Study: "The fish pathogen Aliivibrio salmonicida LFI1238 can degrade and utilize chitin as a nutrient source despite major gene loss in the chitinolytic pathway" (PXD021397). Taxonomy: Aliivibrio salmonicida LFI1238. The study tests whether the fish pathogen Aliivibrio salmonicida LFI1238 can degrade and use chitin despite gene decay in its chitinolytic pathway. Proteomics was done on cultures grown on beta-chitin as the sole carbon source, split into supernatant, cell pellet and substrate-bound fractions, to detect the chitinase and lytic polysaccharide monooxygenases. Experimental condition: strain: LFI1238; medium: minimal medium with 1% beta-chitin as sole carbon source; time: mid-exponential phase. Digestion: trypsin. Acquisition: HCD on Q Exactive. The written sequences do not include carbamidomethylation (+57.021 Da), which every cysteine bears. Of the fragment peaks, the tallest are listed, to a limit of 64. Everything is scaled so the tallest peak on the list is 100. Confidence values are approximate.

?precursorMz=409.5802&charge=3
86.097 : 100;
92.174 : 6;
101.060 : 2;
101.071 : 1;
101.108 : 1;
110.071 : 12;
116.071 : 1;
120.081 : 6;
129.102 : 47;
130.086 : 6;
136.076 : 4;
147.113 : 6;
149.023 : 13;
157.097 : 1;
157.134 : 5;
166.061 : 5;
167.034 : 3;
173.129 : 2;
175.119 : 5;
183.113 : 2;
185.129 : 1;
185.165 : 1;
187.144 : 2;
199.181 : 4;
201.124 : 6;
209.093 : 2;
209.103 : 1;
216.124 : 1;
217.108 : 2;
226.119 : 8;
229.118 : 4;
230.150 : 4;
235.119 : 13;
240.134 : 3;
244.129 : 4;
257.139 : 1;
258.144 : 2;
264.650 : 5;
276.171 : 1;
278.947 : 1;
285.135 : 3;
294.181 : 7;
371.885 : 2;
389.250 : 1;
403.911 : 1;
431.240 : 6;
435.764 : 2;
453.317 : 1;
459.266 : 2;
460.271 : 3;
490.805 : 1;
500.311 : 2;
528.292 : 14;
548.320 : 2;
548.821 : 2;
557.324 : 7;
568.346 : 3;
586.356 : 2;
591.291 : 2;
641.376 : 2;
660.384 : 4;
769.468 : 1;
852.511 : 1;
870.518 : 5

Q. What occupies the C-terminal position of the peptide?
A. K (lysine).

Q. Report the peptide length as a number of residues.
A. Residue count: 10.

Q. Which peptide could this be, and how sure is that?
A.
1) IDKTKLPHFK [confident]

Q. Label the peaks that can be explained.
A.
immonium L/I: 86.097
immonium K: 101.108
immonium H: 110.071
immonium F: 120.081
y1-H2O: 129.102
y1-NH3: 130.086
y1: 147.113
a2: 201.124
y3²⁺: 216.124
b2: 229.118
int. KT: 230.150
int. PH: 235.119
int. DK: 244.129
int. HF-CO: 257.139
y4²⁺: 264.650
y2-H2O: 276.171
int. HF: 285.135
y2: 294.181
y9³⁺: 371.885
y3: 431.240
y7²⁺: 435.764
y8-H2O²⁺: 490.805
y4: 528.292
y9-H2O²⁺: 548.320
y9-H2O²⁺+i: 548.821
y9²⁺: 557.324
b5-H2O: 568.346
b5: 586.356
y5: 641.376
y6: 769.468
y7-H2O: 852.511
y7: 870.518